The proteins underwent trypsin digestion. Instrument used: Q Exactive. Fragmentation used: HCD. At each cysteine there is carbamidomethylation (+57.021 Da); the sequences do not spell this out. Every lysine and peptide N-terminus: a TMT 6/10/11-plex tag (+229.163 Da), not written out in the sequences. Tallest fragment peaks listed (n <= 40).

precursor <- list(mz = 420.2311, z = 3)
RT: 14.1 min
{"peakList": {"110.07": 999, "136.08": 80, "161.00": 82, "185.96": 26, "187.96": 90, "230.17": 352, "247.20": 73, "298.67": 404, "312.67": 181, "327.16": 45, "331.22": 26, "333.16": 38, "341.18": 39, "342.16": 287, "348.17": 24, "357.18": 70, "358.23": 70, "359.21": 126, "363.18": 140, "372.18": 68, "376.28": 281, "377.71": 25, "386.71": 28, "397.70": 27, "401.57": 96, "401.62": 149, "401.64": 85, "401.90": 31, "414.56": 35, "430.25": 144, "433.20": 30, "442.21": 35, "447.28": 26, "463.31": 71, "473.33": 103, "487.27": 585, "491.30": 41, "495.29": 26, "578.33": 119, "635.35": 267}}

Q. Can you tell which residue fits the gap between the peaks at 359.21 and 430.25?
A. Observed 71.04, residue mass 71.04, matched to alanine (A).

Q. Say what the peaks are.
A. 110.07 -> imm(H) | 487.27 -> b3+ | 230.17 -> whole tag | 376.28 -> y1+ | 635.35 -> y4+ | 312.67 -> b4++ | 430.25 -> b2+ | 359.21 -> b1+ | 578.33 -> y3+ | 491.30 -> y2+ | 341.18 -> b5++ | 442.21 -> b7++ | 433.20 -> b7-H2O++ | 386.71 -> y5++ | 331.22 -> a1+ | 377.71 -> y5-H2O++

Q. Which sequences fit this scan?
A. EAGHGSDK
Conf.: 99%
Alternatives: n/a